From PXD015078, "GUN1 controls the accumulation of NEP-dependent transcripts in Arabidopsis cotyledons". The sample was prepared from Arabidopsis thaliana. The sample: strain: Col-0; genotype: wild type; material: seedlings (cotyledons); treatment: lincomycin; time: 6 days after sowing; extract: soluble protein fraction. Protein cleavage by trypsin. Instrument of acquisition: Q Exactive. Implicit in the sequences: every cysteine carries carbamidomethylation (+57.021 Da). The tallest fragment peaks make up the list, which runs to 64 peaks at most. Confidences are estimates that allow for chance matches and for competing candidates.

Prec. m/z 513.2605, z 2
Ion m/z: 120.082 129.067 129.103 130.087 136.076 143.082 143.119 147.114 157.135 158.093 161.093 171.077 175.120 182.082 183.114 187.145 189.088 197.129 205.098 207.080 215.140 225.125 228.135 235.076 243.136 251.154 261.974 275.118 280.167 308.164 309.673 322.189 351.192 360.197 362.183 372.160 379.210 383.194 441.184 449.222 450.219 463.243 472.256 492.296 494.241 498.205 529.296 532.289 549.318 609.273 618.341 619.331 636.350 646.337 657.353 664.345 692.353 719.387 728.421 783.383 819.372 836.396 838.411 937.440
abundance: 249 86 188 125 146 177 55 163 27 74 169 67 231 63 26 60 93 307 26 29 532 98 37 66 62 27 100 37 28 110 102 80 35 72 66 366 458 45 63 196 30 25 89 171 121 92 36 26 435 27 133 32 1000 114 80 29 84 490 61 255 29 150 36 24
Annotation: {"y1 +R": 175.120, "y2 +F": 322.189, "y3 +G": 379.210, "y4 +L": 492.296, "y5 +G": 549.318, "y6 +S": 636.350, "y7 +M(+15.99)": 783.383, "b2 +EI": 243.136, "y1-NH3": 158.093, "y3-NH3": 362.183, "y5-NH3": 532.289, "y6-H2O": 618.341, "y6-H2O++": 309.673, "y7-CH4SO": 719.387, "y7-H2O++": 383.194, "b2-H2O": 225.125, "b3-H2O": 372.160, "a2": 215.140, "internal GF": 205.098, "internal M(+15.99)S-CO": 207.080, "internal GLG": 228.135, "internal M(+15.99)S": 235.076, "Imm-F": 120.082}
Peptide candidates:
- EIM(+15.99)SGLGFR (99%)
Mods: oxidation on M3
Molecular formula: C44H72N12O14S
Calculated monoisotopic mass: 1024.5012 Da
Precursor mass error: +5.1 ppm
Cleavages seen: 7 of 8
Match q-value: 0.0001